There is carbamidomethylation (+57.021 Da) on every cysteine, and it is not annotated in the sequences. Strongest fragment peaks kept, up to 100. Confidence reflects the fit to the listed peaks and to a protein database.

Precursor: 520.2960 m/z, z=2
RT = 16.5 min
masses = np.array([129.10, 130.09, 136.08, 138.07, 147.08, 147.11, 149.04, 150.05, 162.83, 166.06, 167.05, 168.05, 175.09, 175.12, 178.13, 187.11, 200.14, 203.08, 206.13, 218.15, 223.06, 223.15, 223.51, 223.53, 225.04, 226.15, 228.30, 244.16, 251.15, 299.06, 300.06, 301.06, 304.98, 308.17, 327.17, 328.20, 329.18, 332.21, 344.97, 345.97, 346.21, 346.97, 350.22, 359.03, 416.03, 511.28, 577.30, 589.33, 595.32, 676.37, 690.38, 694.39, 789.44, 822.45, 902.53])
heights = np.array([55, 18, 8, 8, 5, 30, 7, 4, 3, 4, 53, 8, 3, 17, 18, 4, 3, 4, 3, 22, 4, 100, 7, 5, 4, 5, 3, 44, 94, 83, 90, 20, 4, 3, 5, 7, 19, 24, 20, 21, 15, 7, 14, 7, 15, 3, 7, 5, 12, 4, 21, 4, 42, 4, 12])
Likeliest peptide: HLVTGSVQAK
Match probability: 99%
Modified residues: none | Theoretical neutral mass: 1038.5822 Da | Intensity explained: 51% | Bond coverage: 8 of 9 | Protein match: Protein N-lysine methyltransferase METTL21D (Vcpkmt, Q8C436) | Residues: 113-122 | Measured neutral mass: 1038.577 Da | Residues the ladder does not order: G5-S6
Marked peaks: 147.11 is y(1), 218.15 is y(2), 346.21 is y(3), 589.33 is y(6), 690.38 is y(7), 789.44 is y(8), 902.53 is y(9), 251.15 is b(2), 350.22 is b(3), 595.32 is b(6), 694.39 is b(7), 822.45 is b(8), 129.10 is y(1)-H2O, 130.09 is y(1)-NH3, 200.14 is y(2)-H2O, 328.20 is y(3)-H2O, 329.18 is y(3)-NH3, 332.21 is b(3)-H2O, 577.30 is b(6)-H2O, 676.37 is b(7)-H2O, 223.15 is a(2), 187.11 is internal SV

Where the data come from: Sample organism: Mus musculus. Recorded for this sample: material: male germ cells; fraction: fraction 3. The peptides come from proteins digested with trypsin. Peptides were fragmented with HCD and the spectra were recorded on Q Exactive HF.